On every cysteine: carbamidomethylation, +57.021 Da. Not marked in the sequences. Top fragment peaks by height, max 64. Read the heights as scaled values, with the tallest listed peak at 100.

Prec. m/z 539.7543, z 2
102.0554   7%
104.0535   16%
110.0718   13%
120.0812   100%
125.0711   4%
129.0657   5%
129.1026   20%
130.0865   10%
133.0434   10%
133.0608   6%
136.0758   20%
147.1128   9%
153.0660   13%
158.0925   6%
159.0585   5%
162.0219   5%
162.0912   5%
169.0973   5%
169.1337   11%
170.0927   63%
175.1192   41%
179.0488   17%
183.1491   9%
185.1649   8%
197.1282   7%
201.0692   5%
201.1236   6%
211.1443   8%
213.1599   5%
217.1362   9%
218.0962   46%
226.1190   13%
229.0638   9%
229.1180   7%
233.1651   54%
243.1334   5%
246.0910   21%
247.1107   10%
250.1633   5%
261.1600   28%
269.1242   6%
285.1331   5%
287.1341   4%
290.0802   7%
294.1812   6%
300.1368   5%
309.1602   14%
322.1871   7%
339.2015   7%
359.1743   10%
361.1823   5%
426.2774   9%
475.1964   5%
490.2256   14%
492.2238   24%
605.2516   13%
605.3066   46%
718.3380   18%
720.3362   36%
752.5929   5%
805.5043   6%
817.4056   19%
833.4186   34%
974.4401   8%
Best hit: NMLDIGMER (prob. 0.99)
Modified residues: none | Elemental formula: C43H75N13O15S2 | Explained intensity: 32% | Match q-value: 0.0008 | Precursor neutral mass: 1077.494 Da | Order not fixed by the main ion series: N1-M2, G6-E8
Matched peaks: 175.1192 y1, 492.2238 y4, 605.3066 y5, 720.3362 y6, 833.4186 y7, 246.0910 b2, 359.1743 b3, 158.0925 y1-NH3, 287.1341 y2-NH3, 475.1964 y4-NH3, 229.0638 b2-NH3, 218.0962 a2, 102.0554 immonium E, 104.0535 immonium M

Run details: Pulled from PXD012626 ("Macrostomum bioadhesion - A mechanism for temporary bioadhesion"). The sample was taken from Macrostomum lignano. Conditions of this sample: strain: DV1. The digest was prepared with trypsin. The measurements used Q Exactive as the mass spectrometer and HCD for fragmentation.